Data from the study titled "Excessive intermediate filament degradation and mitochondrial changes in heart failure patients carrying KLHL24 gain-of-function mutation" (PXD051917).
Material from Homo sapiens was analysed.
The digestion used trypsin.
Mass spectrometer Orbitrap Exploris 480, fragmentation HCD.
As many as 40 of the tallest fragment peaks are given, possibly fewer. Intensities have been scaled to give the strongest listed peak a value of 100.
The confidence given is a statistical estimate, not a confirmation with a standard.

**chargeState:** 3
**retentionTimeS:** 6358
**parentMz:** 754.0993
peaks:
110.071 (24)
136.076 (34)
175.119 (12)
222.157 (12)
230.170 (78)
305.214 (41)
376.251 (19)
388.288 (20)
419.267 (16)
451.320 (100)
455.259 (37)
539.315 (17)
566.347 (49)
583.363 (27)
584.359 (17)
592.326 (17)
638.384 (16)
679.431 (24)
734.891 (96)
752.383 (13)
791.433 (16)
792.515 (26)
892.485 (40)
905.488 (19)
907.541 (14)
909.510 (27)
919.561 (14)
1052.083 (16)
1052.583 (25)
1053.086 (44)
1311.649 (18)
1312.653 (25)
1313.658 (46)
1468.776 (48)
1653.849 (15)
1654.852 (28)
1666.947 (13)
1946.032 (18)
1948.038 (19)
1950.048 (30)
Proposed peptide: [TMTpro]-AYVRDPYALDLIDK[TMTpro] (confidence 99%)
Modifications: a TMTpro tag on the N-terminus and a TMTpro tag on K14
Chemical formula: C92[13C]14H168N20[15N]4O29
Error: +0.0 ppm
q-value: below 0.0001
Species: Homo sapiens
Order not shown by the fragments: R4-D5, P6-L9
Explained peaks: 451.320: y(1) | 566.347: y(2) | 679.431: y(3) | 792.515: y(4) | 907.541: y(5) | 376.251: b(1) | 539.315: b(2) | 638.384: b(3) | 909.510: b(5) | 455.259: b(5)++ | 1468.776: b(10) | 734.891: b(10)++ | 791.433: b(11)++ | 905.488: b(13)++ | 892.485: b(5)-NH3 | 136.076: imm. Y | 305.214: intact tag